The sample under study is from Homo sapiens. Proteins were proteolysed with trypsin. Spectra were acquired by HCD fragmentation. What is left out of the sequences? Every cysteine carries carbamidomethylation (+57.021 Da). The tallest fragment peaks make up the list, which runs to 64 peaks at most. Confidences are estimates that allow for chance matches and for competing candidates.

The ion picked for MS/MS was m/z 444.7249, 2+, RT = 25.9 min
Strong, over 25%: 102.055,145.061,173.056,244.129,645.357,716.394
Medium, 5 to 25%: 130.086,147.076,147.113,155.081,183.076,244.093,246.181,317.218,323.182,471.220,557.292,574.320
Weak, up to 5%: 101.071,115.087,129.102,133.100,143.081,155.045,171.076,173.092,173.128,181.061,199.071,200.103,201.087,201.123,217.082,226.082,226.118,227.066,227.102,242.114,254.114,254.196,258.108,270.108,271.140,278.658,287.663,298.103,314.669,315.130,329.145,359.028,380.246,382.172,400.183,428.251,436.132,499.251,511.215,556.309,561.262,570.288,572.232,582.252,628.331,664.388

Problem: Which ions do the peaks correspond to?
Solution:
- 147.113: y1
- 246.181: y2
- 317.218: y3
- 574.320: y5
- 287.663: y5++
- 645.357: y6
- 323.182: y6++
- 716.394: y7
- 173.056: b1
- 244.093: b2
- 315.130: b3
- 572.232: b5
- 129.102: y1-H2O
- 130.086: y1-NH3
- 428.251: y4-H2O
- 556.309: y5-H2O
- 557.292: y5-NH3
- 278.658: y5-H2O++
- 628.331: y6-NH3
- 314.669: y6-NH3++
- 226.082: b2-H2O
- 145.061: a1
- 115.087: int. AA-CO
- 143.081: int. AA
- 173.092: int. EA-CO
- 183.076: int. EA-H2O
- 200.103: int. AQ
- 201.087: int. EA
- 258.108: int. QE
- 271.140: int. AAQ
- 329.145: int. AQE
- 400.183: int. AAQE
- 101.071: imm Q
- 102.055: imm E

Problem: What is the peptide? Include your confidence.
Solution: (carb)-EAAQEAVK, 0.99

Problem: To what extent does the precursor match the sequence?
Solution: The calculated m/z comes out at 444.7247, for an error of +0.4 ppm.

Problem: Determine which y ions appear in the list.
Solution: y1, y2, y3, y5, y6 and y7.

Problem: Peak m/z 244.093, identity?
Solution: The peak at m/z 244.093 is b2: the first 2 residues (EA), charge 1+.